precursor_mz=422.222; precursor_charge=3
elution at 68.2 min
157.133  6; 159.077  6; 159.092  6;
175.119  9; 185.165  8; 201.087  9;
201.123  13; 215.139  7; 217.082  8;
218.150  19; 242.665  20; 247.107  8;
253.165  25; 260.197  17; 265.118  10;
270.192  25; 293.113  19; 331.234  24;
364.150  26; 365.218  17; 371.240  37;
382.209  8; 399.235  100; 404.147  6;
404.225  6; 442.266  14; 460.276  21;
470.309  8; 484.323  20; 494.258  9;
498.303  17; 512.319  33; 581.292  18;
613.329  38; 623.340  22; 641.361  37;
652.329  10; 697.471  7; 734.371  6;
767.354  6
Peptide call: RLEVDASEFAK
ID confidence: confident
Calculated monoisotopic mass: 1263.6459 Da
Share of listed intensity explained: 55%
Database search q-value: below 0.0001
Protein: Beta sliding clamp (dnaN, Q5LWV3)
Taxon: Ruegeria pomeroyi
Identified fragments:
* 399.24 = b3
* 613.33 = b5
* 371.24 = a3
* 364.15 = int(SEF)
* 270.19 = b2
* 253.17 = b2-NH3
* 218.15 = y2
* 581.29 = y5
* 498.30 = b4
* 365.22 = y3
* 201.12 = y2-NH3
* 652.33 = y6
* 494.26 = y4
* 217.08 = int(SE)
* 470.31 = a4
* 382.21 = b3-NH3
* 159.08 = int(AS)
* 767.35 = y7
Likely interfering peptide: LRELEYEALK (3+), giving y2 260.20, y3 331.23, y4 460.28, b4 512.32, y5 623.34, b5 641.36

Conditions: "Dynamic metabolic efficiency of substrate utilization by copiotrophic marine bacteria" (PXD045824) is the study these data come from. Species listed for the study: Alteromonas macleodii and Ruegeria pomeroyi DSS-3. Sample details: strain: DSS-3; material: cells; medium: acetate. The protease used was trypsin. Data acquired on Orbitrap Fusion.